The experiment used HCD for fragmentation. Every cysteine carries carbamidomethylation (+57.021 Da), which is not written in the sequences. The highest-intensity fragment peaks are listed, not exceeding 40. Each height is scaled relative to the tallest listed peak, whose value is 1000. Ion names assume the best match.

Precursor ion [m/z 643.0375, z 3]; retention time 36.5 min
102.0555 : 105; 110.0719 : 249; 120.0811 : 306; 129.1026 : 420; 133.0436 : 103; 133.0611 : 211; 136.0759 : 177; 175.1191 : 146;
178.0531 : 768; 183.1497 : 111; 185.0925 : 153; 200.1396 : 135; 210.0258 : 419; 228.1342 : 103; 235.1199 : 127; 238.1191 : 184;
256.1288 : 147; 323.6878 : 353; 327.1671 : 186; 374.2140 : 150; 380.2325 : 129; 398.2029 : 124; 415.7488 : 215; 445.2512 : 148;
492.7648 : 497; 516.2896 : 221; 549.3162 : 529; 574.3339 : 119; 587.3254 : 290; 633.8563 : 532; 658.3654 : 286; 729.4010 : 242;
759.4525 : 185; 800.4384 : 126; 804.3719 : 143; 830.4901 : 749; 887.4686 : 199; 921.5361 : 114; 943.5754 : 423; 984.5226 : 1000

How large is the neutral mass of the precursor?
(m/z − 1.00728) × 3 = 1926.091 Da.

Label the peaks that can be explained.
y12 984.52 | b9 830.49 | b6 549.32 | y12 2+ 492.76 | b10 943.58 | b7 2+ 323.69 | y7 587.33 | y8 658.37 | imm(H) 110.07 | y9 729.40 | y6 516.29 | b9 2+ 415.75 | y11 887.47 | int PSAA 327.17 | b8 759.45 | int PSA-H2O 238.12 | int PS 185.09 | y4 374.21 | y5 445.25 | int PSA 256.13 | y1 175.12 | b8 2+ 380.23 | y10 800.44 | int PSAAA 398.20

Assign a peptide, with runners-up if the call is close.
1) VHGALAPLAIPSAAAAAAAAGR: 99%

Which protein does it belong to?
Polypyrimidine tract-binding protein 1 (PTBP1, P26599), residues 330 to 351.

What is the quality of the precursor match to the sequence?
The error is +5.6 ppm relative to the theoretical m/z of 643.0339.

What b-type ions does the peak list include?
b6, b7, b8, b9 and b10.

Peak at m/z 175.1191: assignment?
The signal at m/z 175.1191 corresponds to y1, namely the last residue (R), charge 1+.